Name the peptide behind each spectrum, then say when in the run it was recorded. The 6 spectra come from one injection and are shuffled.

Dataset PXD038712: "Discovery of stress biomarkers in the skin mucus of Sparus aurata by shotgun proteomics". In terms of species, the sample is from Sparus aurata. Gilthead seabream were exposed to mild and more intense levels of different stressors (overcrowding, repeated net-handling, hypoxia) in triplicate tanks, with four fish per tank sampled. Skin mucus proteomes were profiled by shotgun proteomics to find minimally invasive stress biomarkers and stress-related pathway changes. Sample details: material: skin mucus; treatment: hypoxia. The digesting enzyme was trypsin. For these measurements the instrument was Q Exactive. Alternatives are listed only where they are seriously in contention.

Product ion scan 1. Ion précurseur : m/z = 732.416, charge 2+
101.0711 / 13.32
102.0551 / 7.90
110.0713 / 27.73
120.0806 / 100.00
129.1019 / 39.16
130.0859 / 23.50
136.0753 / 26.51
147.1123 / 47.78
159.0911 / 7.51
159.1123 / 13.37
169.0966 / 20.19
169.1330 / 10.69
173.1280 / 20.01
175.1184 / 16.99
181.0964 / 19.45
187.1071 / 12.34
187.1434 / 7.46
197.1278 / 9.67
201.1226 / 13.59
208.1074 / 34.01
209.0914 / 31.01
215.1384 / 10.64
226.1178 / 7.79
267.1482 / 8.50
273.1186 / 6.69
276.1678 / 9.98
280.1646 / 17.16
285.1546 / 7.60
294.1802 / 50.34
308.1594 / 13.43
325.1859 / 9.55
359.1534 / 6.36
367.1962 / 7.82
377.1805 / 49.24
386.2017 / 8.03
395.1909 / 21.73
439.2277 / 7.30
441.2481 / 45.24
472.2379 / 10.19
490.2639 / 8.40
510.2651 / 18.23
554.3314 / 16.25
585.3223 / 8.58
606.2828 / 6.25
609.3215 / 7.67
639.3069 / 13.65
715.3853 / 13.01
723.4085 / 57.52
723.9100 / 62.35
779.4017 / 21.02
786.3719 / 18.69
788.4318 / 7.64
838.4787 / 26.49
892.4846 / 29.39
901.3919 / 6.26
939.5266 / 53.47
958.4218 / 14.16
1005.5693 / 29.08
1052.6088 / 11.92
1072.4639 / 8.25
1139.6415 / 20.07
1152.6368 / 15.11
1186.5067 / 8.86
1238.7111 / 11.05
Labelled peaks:
y_1	147.11
y_2	294.18
y_3	441.25
y_4	554.33
y_7	838.48
y_8	939.53
y_9	1052.61
y_10	1139.64
y_11	1238.71
b_2	226.12
b_3	325.19
y_1-18	129.10
y_1-17	130.09
y_2-18	276.17
b_2-18	208.11
b_2-17	209.09
b_3-17	308.16
b_4-17	395.19
b_6-17	609.32
b_8-18	779.40
b_9-18	892.48
b_10-18	1005.57
b_11-18	1152.64
a_1	101.07
parent-18^2	723.41
VS-28 internal	159.11
VS-18 internal	169.10
PV-28 internal	169.13
SL-28 internal	173.13
VS internal	187.11
LT-28 internal	187.14
PV internal	197.13
SL internal	201.12
LT internal	215.14
TGN internal	273.12
GNL internal	285.15
LTGN internal	386.20
F immonium	120.08
parent-18^2+i	723.91
Potential peptides: {"QPVSLTGNLLFFK": "99%"}
tR = 140.2 min

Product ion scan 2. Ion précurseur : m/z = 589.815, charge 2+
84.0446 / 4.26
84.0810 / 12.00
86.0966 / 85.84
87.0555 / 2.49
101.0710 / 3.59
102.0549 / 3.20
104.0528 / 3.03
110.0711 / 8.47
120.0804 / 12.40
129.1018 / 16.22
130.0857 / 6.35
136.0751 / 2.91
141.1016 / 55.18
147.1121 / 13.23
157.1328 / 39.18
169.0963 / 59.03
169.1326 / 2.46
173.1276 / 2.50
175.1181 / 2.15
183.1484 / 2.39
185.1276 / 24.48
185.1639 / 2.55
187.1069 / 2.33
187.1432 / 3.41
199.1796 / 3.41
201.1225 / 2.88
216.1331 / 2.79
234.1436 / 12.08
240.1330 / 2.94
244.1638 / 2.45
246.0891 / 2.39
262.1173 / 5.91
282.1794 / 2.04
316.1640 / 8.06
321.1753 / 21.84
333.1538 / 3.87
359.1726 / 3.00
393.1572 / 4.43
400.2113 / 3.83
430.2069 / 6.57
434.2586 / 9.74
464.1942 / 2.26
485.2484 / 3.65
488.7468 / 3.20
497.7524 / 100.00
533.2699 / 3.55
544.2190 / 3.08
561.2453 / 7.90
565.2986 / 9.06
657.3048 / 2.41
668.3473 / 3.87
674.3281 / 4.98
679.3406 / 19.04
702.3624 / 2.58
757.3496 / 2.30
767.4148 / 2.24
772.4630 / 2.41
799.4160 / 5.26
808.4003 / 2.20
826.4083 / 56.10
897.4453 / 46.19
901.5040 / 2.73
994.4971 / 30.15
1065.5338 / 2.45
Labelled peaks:
y_1	147.11
y_2	234.14
y_3	321.18
y_4	434.26
y_5	565.30
y_6	679.34
y_7	826.41
y_8	897.45
y_9	994.50
y_9^2	497.75
y_10	1065.53
y_10^2	533.27
b_2	185.13
b_3	282.18
y_1-18	129.10
y_1-17	130.09
y_2-18	216.13
y_7-18	808.40
y_9-18^2	488.75
a_2	157.13
AP-28 internal	141.10
AP internal	169.10
LS-28 internal	173.13
LS internal	201.12
APA internal	240.13
NM internal	246.09
FN internal	262.12
PAF internal	316.16
AFN internal	333.15
NML internal	359.17
FNM internal	393.16
PAFN internal	430.21
AFNM internal	464.19
PAFNM internal	561.25
PAFNML internal	674.33
K-17 immonium	84.08
L/I immonium	86.10
N immonium	87.06
M immonium	104.05
F immonium	120.08
Potential peptides: {"IAPAFNMLSSK": "99%"}
tR = 87.1 min

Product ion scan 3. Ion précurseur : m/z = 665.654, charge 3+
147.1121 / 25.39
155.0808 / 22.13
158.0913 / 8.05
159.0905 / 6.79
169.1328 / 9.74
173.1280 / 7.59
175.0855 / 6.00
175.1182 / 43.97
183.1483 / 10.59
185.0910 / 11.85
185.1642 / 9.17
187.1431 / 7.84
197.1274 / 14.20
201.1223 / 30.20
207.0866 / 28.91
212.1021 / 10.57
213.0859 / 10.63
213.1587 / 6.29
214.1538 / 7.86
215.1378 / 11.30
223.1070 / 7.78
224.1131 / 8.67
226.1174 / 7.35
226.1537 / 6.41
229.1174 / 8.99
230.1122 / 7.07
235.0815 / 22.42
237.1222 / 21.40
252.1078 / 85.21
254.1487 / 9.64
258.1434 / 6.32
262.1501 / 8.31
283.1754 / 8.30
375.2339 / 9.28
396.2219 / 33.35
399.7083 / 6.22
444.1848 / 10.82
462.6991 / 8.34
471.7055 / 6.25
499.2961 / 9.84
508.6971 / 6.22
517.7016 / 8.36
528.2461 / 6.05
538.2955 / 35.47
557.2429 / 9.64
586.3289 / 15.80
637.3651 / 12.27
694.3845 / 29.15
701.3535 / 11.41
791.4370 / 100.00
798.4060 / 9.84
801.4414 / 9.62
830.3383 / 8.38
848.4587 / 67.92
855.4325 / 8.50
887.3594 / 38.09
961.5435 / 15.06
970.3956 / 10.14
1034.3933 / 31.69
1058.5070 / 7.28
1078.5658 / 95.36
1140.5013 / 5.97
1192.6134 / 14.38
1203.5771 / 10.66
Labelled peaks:
y_1	175.12
y_2	262.15
y_3	375.23
y_4	538.30
y_5	637.37
y_6	694.38
y_7	791.44
y_7^2	396.22
y_8	848.46
y_9	961.54
b_5	557.24
b_8	830.34
b_9	887.36
b_9^2	444.18
b_10	1034.39
b_10^2	517.70
y_1-17	158.09
b_10-64	970.40
b_10-18^2	508.70
b_12-64	1140.50
GP internal	155.08
LS-28 internal	173.13
LS internal	201.12
GPG internal	212.10
PGV internal	254.15
Potential peptides: {"SGFHQSADGM(+15.99)LGPGVYLSR": "99%"}
tR = 87.1 min

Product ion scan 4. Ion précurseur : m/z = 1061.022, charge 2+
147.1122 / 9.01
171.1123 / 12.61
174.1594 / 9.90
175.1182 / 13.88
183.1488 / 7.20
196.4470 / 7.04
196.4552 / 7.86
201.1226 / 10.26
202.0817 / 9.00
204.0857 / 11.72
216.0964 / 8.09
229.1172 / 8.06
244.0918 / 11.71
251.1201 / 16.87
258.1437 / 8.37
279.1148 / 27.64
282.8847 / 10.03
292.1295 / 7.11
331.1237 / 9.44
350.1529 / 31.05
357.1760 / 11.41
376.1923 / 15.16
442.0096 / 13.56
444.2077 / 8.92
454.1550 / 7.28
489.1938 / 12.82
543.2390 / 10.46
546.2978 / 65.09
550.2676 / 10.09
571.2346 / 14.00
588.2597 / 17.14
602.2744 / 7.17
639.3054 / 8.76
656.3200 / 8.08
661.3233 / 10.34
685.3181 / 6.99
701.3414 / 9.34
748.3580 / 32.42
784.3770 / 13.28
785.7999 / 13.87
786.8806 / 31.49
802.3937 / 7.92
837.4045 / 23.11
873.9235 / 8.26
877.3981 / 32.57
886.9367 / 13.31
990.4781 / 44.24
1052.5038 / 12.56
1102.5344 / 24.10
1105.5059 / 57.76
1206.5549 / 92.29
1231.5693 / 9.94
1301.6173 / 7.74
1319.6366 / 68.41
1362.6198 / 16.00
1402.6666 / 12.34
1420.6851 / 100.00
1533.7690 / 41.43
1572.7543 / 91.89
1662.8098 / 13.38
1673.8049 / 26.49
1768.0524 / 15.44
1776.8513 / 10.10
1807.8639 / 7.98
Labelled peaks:
y_1	175.12
y_3	376.19
y_5	546.30
y_6	661.32
y_7	748.36
y_8	877.40
y_9	990.48
y_10	1105.51
y_11	1206.55
y_12	1319.64
y_13	1420.69
y_14	1533.77
y_15	1662.81
y_16	1776.85
b_2	171.11
b_3	258.14
b_6	588.26
b_7	701.34
b_8	802.39
y_12-18	1301.62
y_13-18	1402.67
b_6-17	571.23
b_8-18	784.38
parent-17^2	1052.50
LS internal	201.12
SN internal	202.08
NE-28 internal	216.10
DI internal	229.12
NE internal	244.09
SNE internal	331.12
NEL internal	357.18
SNEL internal	444.21
Potential peptides: {"VASSNELTLTDIESDGLSNR": "99%"}
Another precursor seems to contribute: MFAVTPLMEPVERDEETK/2 at m/z 1061.52, with y_1 147.11, b_2 279.11, b_3 350.15, b_5 550.27, y_9 1102.53, y_10 1231.57, y_11 1362.62, y_13 1572.75, y_14 1673.80
tR = 107.1 min

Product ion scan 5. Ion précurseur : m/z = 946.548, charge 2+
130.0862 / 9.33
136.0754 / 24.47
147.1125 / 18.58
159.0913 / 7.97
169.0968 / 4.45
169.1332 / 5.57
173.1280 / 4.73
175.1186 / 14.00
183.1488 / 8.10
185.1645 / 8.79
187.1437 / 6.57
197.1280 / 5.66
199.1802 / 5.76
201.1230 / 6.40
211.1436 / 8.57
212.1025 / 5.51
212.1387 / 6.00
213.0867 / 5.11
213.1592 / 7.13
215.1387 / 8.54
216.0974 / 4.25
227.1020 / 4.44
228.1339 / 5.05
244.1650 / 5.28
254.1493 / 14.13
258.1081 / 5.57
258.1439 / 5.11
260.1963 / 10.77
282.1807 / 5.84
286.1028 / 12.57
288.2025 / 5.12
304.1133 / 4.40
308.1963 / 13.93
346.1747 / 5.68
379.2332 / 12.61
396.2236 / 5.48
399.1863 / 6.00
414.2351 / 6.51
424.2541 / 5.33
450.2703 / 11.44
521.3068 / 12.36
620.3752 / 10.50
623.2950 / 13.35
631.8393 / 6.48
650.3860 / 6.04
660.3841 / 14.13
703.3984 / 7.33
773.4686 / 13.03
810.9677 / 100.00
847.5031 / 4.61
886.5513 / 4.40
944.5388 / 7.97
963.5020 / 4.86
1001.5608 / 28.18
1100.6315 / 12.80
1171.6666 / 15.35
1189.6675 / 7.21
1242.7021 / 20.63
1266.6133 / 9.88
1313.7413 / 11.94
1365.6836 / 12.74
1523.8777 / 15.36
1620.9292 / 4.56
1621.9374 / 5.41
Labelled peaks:
y_1	147.11
y_2	260.20
y_6	703.40
y_9	944.54
y_10	1001.56
y_11	1100.63
y_12	1171.67
y_13	1242.70
y_14	1313.74
y_16	1523.88
y_17	1620.93
y_17^2	810.97
b_7	650.39
y_1-17	130.09
b_3-18	254.15
a_3	244.17
LP-28 internal	183.15
VL-28 internal	185.16
TL-28 internal	187.14
TL-18 internal	197.13
LP internal	211.14
VL internal	213.16
TL internal	215.14
SQ internal	216.10
AVG internal	228.13
QE internal	258.11
PLA internal	282.18
LPP internal	308.20
PPLA internal	379.23
PLAAA internal	424.25
PPLAA internal	450.27
PPLAAA internal	521.31
y_17+i	1621.94
Potential peptides: {"GTLPPLAAAVGGLASQEVLK": "99%"}
tR = 143.5 min

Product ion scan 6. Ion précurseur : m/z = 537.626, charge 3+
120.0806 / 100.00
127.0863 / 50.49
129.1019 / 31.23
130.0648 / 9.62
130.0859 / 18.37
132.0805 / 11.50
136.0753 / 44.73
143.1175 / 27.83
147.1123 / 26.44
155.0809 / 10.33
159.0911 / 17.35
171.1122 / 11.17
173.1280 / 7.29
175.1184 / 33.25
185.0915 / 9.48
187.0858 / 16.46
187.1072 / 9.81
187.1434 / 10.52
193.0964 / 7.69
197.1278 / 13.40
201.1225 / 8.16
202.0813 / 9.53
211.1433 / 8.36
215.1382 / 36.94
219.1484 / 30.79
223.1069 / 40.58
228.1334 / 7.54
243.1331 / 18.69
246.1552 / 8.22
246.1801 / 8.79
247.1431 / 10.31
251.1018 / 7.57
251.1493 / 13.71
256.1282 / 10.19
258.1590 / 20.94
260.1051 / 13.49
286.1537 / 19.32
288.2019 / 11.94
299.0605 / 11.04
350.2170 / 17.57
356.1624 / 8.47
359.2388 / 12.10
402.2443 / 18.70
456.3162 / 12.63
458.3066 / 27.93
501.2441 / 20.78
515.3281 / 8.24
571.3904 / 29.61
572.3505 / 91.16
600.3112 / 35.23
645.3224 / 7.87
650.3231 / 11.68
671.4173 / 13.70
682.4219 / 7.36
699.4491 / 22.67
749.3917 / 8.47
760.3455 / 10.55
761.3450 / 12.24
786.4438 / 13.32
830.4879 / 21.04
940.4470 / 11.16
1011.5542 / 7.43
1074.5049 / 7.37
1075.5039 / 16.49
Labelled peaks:
y_1	175.12
y_2	288.20
y_3	402.24
y_4	515.33
y_5	572.35
y_6	671.42
y_7	786.44
y_9	1011.55
b_2	251.10
b_4	501.24
b_5	600.31
b_8	940.45
a_2	223.11
LHV internal	350.22
Y immonium	136.08
Potential peptides: {"SYLHVPQDVGINLR": "99%"}
Another precursor seems to contribute: ELMQIVLAR/2 at m/z 536.81, with b_2 243.13, y_2 246.16, y_3 359.24, y_4 458.31, y_5 571.39, y_6 699.45, y_7 830.49
tR = 101.8 min